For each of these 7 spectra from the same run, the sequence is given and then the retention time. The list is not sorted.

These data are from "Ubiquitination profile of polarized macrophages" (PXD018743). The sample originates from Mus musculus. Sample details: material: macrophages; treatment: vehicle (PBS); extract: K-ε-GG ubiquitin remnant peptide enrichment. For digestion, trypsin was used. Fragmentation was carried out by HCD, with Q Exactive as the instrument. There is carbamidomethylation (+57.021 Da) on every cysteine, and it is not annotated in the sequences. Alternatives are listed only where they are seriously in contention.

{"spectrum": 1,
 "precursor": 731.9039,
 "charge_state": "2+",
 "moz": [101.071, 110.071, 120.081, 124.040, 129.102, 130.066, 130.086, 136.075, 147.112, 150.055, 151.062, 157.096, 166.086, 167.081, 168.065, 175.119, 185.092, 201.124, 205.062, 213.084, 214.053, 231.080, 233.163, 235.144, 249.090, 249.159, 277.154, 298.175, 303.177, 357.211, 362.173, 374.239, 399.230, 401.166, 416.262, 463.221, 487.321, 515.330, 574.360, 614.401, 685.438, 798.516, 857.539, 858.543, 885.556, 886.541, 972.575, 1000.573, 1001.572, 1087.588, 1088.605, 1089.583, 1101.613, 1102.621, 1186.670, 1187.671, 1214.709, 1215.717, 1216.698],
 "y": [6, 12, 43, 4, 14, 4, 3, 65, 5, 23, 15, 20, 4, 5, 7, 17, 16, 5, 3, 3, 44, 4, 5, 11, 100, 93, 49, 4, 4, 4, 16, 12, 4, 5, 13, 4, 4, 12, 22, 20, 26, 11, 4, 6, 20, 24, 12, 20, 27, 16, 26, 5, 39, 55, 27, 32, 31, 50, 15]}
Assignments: 175.119 (y(1)); 303.177 (y(2)); 416.262 (y(3)); 515.330 (y(4)); 614.401 (y(5)); 685.438 (y(6)); 798.516 (y(7)); 885.556 (y(8)); 1000.573 (y(9)); 1101.613 (y(10)); 1214.709 (y(11)); 249.090 (b(2)); 362.173 (b(3)); 463.221 (b(4)); 399.230 (y(3)-17); 185.092 (b(2)-64); 231.080 (b(2)-18); 298.175 (b(3)-64); 101.071 (imm(Q))
Best candidate: TM(ox)ITDSLAVVLQR (90%)
RT (min): 70.0

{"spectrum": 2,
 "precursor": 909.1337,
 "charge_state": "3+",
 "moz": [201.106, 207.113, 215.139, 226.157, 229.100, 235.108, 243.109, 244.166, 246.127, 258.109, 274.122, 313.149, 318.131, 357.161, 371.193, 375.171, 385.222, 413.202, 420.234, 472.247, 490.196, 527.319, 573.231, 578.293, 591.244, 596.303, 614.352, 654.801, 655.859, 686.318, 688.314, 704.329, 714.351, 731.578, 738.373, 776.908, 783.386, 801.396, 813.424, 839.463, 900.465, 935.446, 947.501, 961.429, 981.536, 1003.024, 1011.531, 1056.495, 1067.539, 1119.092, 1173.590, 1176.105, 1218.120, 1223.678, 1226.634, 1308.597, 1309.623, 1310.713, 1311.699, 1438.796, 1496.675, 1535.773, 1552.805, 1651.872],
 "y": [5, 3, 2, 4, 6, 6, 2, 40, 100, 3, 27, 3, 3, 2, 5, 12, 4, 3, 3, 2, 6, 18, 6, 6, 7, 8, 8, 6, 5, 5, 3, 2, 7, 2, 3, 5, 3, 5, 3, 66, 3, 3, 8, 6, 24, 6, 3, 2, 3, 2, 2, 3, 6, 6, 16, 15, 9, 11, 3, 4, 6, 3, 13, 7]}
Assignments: 244.166 (y(2)); 527.319 (y(5)); 614.352 (y(6)); 839.463 (y(8)); 420.234 (y(8)^2); 981.536 (y(10)); 1223.678 (y(11)); 1310.713 (y(12)); 655.859 (y(12)^2); 1552.805 (y(14)); 776.908 (y(14)^2); 1651.872 (y(15)); 947.501 (y(17)^2); 1011.531 (y(18)^2); 1176.105 (y(21)^2); 1226.634 (y(22)^2); 274.122 (b(2)); 375.171 (b(3)); 490.196 (b(4)); 591.244 (b(5)); 704.329 (b(6)); 961.429 (b(8)); 1173.590 (b(10)); 226.157 (y(2)-18); 1535.773 (y(14)-17); 1003.024 (y(18)-17^2); 1218.120 (y(22)-17^2); 357.161 (b(3)-18); 573.231 (b(5)-18); 686.318 (b(6)-18); 1056.495 (b(9)-18); 935.446 (b(16)-17^2); 246.127 (a(2)); 215.139 (int. IT); 243.109 (int. NQ); 258.109 (int. QE); 313.149 (int. PQS); 318.131 (int. TDT); 371.193 (int. LQE); 385.222 (int. K(gg)AA); 596.303 (int. PQSPSV)
Best candidate: CITDTLQELVNQSK(gg)AAPQSPSVPK (99%)
RT (min): 69.3

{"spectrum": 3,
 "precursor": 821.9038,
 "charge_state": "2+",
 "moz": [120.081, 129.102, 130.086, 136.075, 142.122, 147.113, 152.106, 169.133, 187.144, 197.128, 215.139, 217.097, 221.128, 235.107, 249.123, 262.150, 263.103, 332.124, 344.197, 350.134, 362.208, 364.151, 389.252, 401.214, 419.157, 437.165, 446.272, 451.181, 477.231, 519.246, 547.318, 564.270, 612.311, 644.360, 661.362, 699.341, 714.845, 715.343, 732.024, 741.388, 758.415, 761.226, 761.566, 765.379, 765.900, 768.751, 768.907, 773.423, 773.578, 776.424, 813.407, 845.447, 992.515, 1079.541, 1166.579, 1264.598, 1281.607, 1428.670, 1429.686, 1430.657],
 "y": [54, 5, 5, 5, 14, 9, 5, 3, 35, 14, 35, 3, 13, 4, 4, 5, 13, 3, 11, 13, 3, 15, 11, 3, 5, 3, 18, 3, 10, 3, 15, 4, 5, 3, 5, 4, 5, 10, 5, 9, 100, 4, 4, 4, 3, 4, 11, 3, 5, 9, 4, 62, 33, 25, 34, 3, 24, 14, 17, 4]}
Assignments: 147.113 (y(1)); 389.252 (y(2)); 446.272 (y(3)); 547.318 (y(4)); 661.362 (y(5)); 758.415 (y(6)); 845.447 (y(7)); 992.515 (y(8)); 1079.541 (y(9)); 1166.579 (y(10)); 1281.607 (y(11)); 1428.670 (y(12)); 714.845 (y(12)^2); 215.139 (b(2)); 362.208 (b(3)); 477.231 (b(4)); 564.270 (b(5)); 129.102 (y(1)-18); 130.086 (y(1)-17); 741.388 (y(6)-17); 197.128 (b(2)-18); 344.197 (b(3)-18); 187.144 (a(2)); 217.097 (int. SF-18); 221.128 (int. TF-28); 235.107 (int. SF); 249.123 (int. TF); 263.103 (int. FD); 332.124 (int. FDS-18); 350.134 (int. FDS); 364.151 (int. TFD); 401.214 (int. TGK(gg)); 437.165 (int. FDSS); 451.181 (int. TFDS); 612.311 (int. PNTGK(gg)); 120.081 (imm(F))
Best candidate: LTFDSSFSPNTGK(gg)K (99%)
RT (min): 47.6

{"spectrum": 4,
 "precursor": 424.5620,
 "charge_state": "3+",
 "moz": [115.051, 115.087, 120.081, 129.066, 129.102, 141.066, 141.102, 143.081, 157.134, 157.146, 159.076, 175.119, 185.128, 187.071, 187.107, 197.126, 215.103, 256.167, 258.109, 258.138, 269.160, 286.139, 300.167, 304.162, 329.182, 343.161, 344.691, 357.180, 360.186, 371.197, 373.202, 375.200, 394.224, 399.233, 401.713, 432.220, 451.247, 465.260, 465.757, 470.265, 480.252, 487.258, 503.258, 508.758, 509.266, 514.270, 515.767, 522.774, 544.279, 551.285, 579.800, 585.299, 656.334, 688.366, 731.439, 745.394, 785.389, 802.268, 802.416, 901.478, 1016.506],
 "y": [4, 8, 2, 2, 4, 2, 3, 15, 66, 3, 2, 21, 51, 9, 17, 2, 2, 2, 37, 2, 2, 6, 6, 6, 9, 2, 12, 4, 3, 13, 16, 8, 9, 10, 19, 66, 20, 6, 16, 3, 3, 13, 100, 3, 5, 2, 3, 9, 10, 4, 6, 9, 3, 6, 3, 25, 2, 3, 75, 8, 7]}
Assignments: 175.119 (y(1)); 304.162 (y(2)); 375.200 (y(3)); 432.220 (y(4)); 503.258 (y(5)); 745.394 (y(6)); 373.202 (y(6)^2); 802.416 (y(7)); 401.713 (y(7)^2); 901.478 (y(8)); 451.247 (y(8)^2); 1016.506 (y(9)); 508.758 (y(9)^2); 544.279 (y(10)^2); 579.800 (y(11)^2); 185.128 (b(2)); 256.167 (b(3)); 371.197 (b(4)); 470.265 (b(5)); 785.389 (y(7)-17); 509.266 (b(6)-18); 157.134 (a(2)); 115.087 (int. AA-28); 129.066 (int. AG); 143.081 (int. AA); 159.076 (int. AD-28); 187.071 (int. AD); 187.107 (int. DV-28); 215.103 (int. DV); 258.109 (int. AAD); 286.139 (int. ADV); 300.167 (int. GK(gg)); 343.161 (int. ADVG); 357.180 (int. AADV); 399.233 (int. VGK(gg))
Best candidate: LAADVGK(gg)AGAER (99%)
RT (min): 26.1

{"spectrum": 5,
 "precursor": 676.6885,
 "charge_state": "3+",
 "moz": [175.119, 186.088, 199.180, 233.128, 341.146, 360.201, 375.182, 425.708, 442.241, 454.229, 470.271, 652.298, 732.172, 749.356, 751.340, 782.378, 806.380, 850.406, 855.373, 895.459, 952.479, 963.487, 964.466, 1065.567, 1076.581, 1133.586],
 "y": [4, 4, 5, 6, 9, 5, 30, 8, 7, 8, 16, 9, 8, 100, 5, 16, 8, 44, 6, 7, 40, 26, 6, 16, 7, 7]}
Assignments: 175.119 (y(1)); 360.201 (y(3)); 652.298 (y(5)); 749.356 (y(6)); 375.182 (y(6)^2); 850.406 (y(7)); 425.708 (y(7)^2); 963.487 (y(8)); 1076.581 (y(9)); 1133.586 (y(10)); 442.241 (b(4)); 782.378 (b(7)); 895.459 (b(8)); 952.479 (b(9)); 1065.567 (b(10)); 186.088 (int. GQ); 341.146 (int. PDQ); 454.229 (int. PDQI)
Best candidate: AGAK(gg)PDQIGIITPYEGQR (99%)
RT (min): 50.9

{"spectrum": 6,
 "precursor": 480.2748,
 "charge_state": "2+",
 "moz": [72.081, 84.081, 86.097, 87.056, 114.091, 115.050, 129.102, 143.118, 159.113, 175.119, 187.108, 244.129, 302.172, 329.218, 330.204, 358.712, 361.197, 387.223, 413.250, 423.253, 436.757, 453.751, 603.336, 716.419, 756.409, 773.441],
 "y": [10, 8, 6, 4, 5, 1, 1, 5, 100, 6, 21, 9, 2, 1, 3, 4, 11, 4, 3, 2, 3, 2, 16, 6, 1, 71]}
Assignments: 175.119 (y(1)); 361.197 (y(2)); 603.336 (y(3)); 716.419 (y(4)); 358.712 (y(4)^2); 773.441 (y(5)); 387.223 (y(5)^2); 436.757 (y(6)^2); 187.108 (b(2)); 244.129 (b(3)); 756.409 (y(5)-17); 159.113 (a(2)); 413.250 (int. GLK(gg)); 72.081 (imm(V)); 86.097 (imm(L/I))
Best candidate: SVGLK(gg)WR (99%)
RT (min): 40.2

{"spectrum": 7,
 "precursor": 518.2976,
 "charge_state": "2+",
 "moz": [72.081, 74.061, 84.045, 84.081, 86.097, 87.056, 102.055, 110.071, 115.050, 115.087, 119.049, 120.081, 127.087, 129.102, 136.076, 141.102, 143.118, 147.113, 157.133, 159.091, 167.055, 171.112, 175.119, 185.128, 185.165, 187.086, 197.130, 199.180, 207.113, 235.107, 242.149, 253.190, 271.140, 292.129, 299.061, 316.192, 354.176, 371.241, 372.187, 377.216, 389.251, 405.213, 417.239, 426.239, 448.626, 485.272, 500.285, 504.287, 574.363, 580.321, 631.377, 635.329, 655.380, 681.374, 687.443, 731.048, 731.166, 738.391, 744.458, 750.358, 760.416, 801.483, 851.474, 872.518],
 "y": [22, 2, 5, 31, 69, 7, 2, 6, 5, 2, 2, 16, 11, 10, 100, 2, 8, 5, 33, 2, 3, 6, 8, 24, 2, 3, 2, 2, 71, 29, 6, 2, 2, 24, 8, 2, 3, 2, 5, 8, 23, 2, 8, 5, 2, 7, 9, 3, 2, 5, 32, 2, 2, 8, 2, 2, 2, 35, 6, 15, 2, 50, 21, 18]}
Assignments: 147.113 (y(1)); 389.251 (y(2)); 631.377 (y(4)); 316.192 (y(4)^2); 744.458 (y(5)); 801.483 (y(6)); 872.518 (y(7)); 235.107 (b(2)); 292.129 (b(3)); 405.213 (b(4)); 129.102 (y(1)-18); 371.241 (y(2)-18); 500.285 (b(5)-18); 207.113 (a(2)); 377.216 (a(4)); 143.118 (int. GL-28); 171.112 (int. GL); 242.149 (int. AGL); 354.176 (int. EK(gg)-18); 372.187 (int. EK(gg)); 485.272 (int. LEK(gg)); 84.045 (imm(E-18)); 84.081 (imm(K-17)); 86.097 (imm(L/I)); 102.055 (imm(E)); 136.076 (imm(Y))
Best candidate: YAGLLEK(gg)K (98%)
RT (min): 34.5